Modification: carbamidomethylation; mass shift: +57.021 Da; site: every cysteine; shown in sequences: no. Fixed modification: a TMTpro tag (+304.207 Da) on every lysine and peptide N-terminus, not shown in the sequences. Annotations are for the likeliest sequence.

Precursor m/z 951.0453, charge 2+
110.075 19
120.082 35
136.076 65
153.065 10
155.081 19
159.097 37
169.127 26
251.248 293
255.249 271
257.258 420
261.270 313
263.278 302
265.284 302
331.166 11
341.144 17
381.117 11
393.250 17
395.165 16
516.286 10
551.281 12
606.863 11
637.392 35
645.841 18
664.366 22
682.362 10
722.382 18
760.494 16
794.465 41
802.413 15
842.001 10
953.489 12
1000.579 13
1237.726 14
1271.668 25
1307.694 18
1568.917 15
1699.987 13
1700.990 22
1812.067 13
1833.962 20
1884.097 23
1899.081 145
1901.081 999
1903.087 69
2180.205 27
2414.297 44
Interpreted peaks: none
Potential peptides: unassigned
Precursor neutral mass: 1900.076 Da

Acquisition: organism=Cricetulus griseus. Sample conditions: run type: fraction series; strain: CHO-K1 GS; material: cells; extract: tryptic peptides, high pH reversed-phase fraction; fraction: fraction 4. The protease used was trypsin. The instrument used was timsTOF Pro.